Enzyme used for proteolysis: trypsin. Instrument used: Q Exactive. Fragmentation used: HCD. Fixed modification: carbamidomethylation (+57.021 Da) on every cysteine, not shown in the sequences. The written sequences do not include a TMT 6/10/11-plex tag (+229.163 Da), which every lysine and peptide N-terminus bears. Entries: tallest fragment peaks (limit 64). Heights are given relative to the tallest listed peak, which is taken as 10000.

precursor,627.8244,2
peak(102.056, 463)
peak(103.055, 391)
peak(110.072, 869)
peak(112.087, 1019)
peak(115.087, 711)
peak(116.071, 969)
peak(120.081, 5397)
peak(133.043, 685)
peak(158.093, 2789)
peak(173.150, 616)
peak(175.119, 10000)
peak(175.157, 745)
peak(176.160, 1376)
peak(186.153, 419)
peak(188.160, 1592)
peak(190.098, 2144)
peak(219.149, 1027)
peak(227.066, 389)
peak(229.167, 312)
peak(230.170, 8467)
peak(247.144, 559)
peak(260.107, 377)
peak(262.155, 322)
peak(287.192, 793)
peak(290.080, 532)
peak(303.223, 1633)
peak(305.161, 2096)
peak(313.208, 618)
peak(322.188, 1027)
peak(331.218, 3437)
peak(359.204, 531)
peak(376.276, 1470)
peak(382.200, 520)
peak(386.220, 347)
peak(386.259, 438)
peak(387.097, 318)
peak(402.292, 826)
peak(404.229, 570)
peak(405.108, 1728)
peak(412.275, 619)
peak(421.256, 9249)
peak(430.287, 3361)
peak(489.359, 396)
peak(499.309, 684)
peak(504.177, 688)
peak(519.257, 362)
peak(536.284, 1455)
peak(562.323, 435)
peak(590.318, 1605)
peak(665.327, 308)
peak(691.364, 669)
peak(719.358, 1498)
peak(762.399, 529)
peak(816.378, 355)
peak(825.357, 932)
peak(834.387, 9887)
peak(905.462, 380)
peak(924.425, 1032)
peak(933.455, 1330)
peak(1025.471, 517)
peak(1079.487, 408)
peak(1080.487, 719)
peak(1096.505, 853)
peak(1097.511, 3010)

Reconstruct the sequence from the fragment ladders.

Precursor neutral mass is 1253.634 Da (m/z 627.8244, charge state 2+).

From the C-terminus, the y series, with water plus one proton (19.018) as its origin:
y1 175.119: +156.101 = R
y2 322.188: +147.069 = F
y3 421.256: +99.068 = V
y4 536.284: +115.028 = D
y5 665.327: +129.043 = E
y6 825.357: +160.030 = C(+57.02)
y7 924.425: +99.068 = V
Gap from the last y ion to MH+: 330.22 = T with the terminal +229.16

b ions: N-terminus first, starting mass one proton (1.007):
b1 331.218: +330.211 = T with the terminal +229.16
b2 430.287: +99.069 = V
b3 590.318: +160.031 = C(+57.02)
b4 719.358: +129.040 = E
b5 834.387: +115.029 = D
b6 933.455: +99.068 = V
Subtracting water and the last b ion from MH+: 303.18 = a gap, perhaps F + R

Matched peptide: TVCEDVFR. Calculated mass: 1253.628 Da.

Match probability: 0.99
Peak identities: {"imm E": 102.056, "imm R-17": 112.087, "imm F": 120.081, "imm C(cam)": 133.043, "y1-17": 158.093, "y1": 175.119, "internal VF-28": 219.149, "tag ion": 230.170, "internal VF": 247.144, "internal VC": 260.107, "internal CE": 290.080, "a1": 303.223, "y2-17": 305.161, "y2": 322.188, "b1": 331.218, "internal CED-18": 387.097, "a2": 402.292, "y3-17": 404.229, "internal CED": 405.108, "b2-18": 412.275, "y3": 421.256, "b2": 430.287, "internal VCED": 504.177, "y4-17": 519.257, "y4": 536.284, "a3": 562.323, "b3": 590.318, "y5": 665.327, "a4": 691.364, "b4": 719.358, "b5-18": 816.378, "y6": 825.357, "b5": 834.387, "a6": 905.462, "y7": 924.425, "b6": 933.455}